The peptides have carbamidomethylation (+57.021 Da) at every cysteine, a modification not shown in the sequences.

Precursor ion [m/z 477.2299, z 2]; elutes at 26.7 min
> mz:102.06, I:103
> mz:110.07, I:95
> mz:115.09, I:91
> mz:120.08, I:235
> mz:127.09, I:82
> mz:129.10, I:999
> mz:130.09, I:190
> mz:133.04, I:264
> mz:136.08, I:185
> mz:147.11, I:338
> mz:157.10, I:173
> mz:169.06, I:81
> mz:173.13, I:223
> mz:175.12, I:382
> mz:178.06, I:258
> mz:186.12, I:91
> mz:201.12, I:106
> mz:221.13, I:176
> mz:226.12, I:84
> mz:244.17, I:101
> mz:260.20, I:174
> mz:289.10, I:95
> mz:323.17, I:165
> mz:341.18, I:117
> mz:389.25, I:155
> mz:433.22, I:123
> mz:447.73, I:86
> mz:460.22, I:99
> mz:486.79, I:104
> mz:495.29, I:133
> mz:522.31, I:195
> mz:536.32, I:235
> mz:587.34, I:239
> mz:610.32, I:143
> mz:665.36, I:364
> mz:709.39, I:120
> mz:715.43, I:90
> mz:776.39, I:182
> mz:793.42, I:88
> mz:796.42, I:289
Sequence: CQEFTLR
Certainty: 99%
Competing matches: -
Mods: only the fixed ones; Mass error: +1.7 ppm; Backbone bonds with an ion: 5 of 6; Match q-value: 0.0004
Explained peaks: 102.06 = E immonium, 120.08 = F immonium, 133.04 = a1+, 175.12 = y1+, 289.10 = b2+, 389.25 = y3+, 536.32 = y4+, 665.36 = y5+, 776.39 = y6-NH3+, 793.42 = y6+

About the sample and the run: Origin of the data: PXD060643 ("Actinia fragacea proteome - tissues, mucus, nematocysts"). Source species: Actinia fragacea. The sample: extract: SDT buffer protein extract, trypsin digest. Peptides were generated by digestion with trypsin. Note that the data were acquired on Q Exactive HF with HCD fragmentation.